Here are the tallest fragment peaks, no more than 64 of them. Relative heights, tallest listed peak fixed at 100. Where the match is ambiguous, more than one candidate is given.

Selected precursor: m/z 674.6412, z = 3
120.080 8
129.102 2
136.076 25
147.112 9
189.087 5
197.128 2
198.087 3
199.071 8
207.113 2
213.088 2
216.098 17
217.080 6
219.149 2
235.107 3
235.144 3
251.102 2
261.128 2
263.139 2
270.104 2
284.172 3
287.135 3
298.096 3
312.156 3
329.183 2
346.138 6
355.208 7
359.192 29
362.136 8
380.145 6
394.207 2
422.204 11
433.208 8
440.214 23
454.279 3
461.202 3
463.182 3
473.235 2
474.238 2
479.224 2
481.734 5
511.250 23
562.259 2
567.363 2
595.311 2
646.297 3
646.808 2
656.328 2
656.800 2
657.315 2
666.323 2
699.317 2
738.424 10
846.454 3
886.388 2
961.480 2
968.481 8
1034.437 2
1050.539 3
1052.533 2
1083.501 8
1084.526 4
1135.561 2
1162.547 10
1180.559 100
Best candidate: ESYVFSEPDDDGNIVAHK (99%)
Intensity explained: 56% | Cleavages seen: 11 of 17 | Measured neutral mass: 2020.902 Da
Identified fragments:
- y1, 147.11
- y2, 284.17
- y3, 355.21
- y4, 454.28
- y5, 567.36
- y7, 738.42
- y9, 968.48
- y10, 1083.50
- y11, 1180.56
- b2, 217.08
- b3, 380.15
- y1-H2O, 129.10
- y11-H2O, 1162.55
- y12-H2O++, 646.30
- b2-H2O, 199.07
- b3-H2O, 362.14
- b4-H2O, 461.20
- a2, 189.09
- internal FS-CO, 207.11
- internal PD, 213.09
- internal FS, 235.11
- internal YV-CO, 235.14
- internal SY, 251.10
- internal YV, 263.14
- imm(F), 120.08
- imm(Y), 136.08

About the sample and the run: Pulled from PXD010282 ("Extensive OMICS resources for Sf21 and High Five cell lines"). The study's record names Spodoptera frugiperda and Trichoplusia ni. Conditions of this sample: strain: High Five; material: cells; extract: tryptic peptides, high pH reversed-phase prefractionated; method: MaxQuant Andromeda peak list, HCD FTMS. Enzymatic digestion was performed using trypsin. Fragments with a clear isotope pattern were recalculated as singly charged ions.